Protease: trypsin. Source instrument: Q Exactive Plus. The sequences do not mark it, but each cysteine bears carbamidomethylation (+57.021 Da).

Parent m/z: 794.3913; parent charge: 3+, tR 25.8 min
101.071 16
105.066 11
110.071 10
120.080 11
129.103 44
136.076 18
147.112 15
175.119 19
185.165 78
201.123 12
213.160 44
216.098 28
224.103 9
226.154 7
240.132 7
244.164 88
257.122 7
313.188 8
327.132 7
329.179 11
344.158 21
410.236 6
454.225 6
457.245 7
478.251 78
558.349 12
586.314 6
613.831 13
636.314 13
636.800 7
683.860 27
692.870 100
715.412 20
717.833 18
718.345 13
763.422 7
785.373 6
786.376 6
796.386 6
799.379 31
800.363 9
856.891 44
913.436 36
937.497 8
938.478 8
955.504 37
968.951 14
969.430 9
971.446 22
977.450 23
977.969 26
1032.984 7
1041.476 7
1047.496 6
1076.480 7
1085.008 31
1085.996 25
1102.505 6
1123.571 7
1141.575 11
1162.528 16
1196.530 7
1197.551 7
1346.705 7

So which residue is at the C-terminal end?
Arginine (R).

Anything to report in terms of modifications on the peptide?
No.

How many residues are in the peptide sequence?
A total of 20 residues.

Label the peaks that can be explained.
mz,ion
175.119,y1 +R
558.349,y4 +RIN
955.504,y8
478.251,y8++
636.314,y11++ +SND
717.833,y12++ +Y
799.379,y13++ +Y
856.891,y14++ +D
913.436,y15++ +I
977.450,y16++ +Q
1041.476,y17++ +Q
1085.008,y18++ +S
213.160,b2 +VL
937.497,y8-H2O
938.478,y8-NH3
968.951,y16-NH3++
1032.984,y17-NH3++
1076.480,y18-NH3++
410.236,b4-H2O
185.165,a2
201.123,int LS
216.098,int SQ
327.132,int NDP
344.158,int SQQ
457.245,int LSQQ
101.071,immonium Q
136.076,immonium Y

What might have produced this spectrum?
* VLSQQIDYYSNDPNADRINR (0.99)

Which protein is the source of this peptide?
Vesicle-associated membrane protein 711 (VAMP711, O49377), residues 110 to 129.

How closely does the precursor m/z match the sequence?
Taking 794.3875 as the calculated m/z, the error equals +4.8 ppm.

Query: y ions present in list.
y1, y4, y8, y11, y12, y13, y14, y15, y16, y17 and y18.